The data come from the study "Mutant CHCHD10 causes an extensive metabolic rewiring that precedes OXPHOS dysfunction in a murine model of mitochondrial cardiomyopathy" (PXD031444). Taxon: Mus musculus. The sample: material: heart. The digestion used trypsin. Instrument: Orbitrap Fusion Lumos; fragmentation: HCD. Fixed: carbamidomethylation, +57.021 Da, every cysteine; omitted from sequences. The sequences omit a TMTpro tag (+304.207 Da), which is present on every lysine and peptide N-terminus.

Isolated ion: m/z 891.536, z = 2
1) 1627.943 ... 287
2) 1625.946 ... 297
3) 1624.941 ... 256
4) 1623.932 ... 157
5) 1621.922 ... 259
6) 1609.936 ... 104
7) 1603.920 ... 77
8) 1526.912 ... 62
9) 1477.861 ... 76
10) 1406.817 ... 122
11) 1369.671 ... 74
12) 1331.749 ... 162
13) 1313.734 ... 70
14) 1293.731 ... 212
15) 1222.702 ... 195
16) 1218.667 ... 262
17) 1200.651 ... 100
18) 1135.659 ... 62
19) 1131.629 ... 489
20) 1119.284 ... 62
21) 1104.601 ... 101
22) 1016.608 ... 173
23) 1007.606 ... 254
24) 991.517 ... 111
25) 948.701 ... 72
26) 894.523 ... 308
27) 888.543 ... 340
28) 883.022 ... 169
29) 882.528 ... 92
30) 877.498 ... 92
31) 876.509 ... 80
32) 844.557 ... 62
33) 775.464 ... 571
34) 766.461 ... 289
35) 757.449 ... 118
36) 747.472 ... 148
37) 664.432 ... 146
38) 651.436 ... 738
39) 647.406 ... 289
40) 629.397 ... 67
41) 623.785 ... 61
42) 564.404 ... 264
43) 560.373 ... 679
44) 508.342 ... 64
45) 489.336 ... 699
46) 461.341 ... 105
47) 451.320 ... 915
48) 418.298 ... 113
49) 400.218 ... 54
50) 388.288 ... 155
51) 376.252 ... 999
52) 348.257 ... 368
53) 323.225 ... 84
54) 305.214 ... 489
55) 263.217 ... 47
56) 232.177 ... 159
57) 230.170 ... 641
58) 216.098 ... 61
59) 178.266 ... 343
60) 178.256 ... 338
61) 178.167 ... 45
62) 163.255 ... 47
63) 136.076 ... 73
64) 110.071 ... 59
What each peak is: y1 451.320, y2 564.404, y3 651.436, y4 766.461, y5 894.523, y6 1007.606, y7 1135.659, y8 1222.702, y9 1293.731, y10 1406.817, b1 376.252, b2 489.336, b3 560.373, b4 647.406, b5 775.464, b6 888.543, b7 1016.608, b8 1131.629, b9 1218.667, b10 1331.749, y5-H2O 876.509, y5-NH3 877.498, b4-H2O 629.397, b5-H2O 757.449, b9-H2O 1200.651, b10-H2O 1313.734, a1 348.257, a2 461.341, a5 747.472, parent-H2O++ 882.528, parent-NH3++ 883.022, internal SQ 216.098, internal LASQ 400.218, whole tag 305.214
Rank 1: ALASQLQDSLK
Match confidence: almost certain
Other contenders: none found
Theoretical neutral mass: 1781.0544 Da; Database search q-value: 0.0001; Observed mass: 1781.057 Da; Order not shown by the fragments: none